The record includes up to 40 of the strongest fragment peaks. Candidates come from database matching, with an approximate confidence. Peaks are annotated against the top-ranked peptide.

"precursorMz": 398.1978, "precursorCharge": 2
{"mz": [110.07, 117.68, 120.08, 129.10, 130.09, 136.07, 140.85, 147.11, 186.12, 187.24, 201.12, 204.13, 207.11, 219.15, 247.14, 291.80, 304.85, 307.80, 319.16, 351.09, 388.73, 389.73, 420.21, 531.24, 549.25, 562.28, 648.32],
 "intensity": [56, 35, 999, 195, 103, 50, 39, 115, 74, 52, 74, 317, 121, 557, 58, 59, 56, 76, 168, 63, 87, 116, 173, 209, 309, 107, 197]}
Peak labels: 147.11 y1, 204.13 y2, 319.16 y3, 420.21 y4, 549.25 y5, 648.32 y6, 247.14 b2, 129.10 y1-H2O, 130.09 y1-NH3, 186.12 y2-H2O, 531.24 y5-H2O, 219.15 a2, 120.08 immonium F
Possible peptides:
#1 FVETDGK (confident, 99%)
Mods: none
Formula: C35H54N8O13
Calculated monoisotopic mass: 794.3810 Da
Share of listed intensity explained: 78%
Cleavages seen: 6 of 6
Residues the ladder does not order: none

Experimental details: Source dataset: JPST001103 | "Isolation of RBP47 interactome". organism=Arabidopsis thaliana. Conditions of this sample: material: leaf; extract: anti-GFP immunoprecipitate, on-bead tryptic digest. The enzyme used for digestion was trypsin. Instrument = LTQ Orbitrap.